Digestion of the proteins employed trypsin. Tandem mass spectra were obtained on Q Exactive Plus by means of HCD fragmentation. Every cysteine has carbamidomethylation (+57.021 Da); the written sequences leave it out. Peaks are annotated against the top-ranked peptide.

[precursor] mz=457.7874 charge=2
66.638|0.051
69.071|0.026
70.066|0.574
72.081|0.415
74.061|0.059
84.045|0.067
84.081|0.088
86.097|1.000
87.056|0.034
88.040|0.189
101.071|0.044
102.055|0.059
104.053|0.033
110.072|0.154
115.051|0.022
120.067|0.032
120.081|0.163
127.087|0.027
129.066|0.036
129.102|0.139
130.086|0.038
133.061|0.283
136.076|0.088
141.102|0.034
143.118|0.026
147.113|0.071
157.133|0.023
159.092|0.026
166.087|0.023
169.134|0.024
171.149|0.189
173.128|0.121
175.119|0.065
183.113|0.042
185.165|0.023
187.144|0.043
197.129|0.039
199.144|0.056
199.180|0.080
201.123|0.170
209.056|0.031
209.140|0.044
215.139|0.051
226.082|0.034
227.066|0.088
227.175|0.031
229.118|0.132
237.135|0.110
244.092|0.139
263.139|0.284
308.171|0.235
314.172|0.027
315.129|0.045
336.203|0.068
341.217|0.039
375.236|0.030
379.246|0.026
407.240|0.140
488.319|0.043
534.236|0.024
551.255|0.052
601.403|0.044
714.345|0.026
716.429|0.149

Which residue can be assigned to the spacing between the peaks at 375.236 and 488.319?
Subtraction gives 113.083, which matches the residue mass of leucine or isoleucine (L/I) (113.084).

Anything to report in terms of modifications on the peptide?
No.

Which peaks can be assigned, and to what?
y1 +R = 175.119, y3 +LS = 375.236, y4 +L = 488.319, y5 +L = 601.403, y6 +D = 716.429, b2 +VV = 199.144, b3 +D = 314.172, a2 = 171.149, imm. V = 72.081, imm. L/I = 86.097, imm. D = 88.040

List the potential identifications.
VVDLLLSR
Certainty: very high, 98%

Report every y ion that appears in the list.
y1, y3, y4, y5 and y6.

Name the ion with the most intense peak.
The peak at m/z 86.097 is assigned to imm. L/I, which represents the immonium ion of leucine or isoleucine.

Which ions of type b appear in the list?
b2 and b3.

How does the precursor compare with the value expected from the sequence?
The deviation from the calculated m/z of 457.7871 is +0.6 ppm.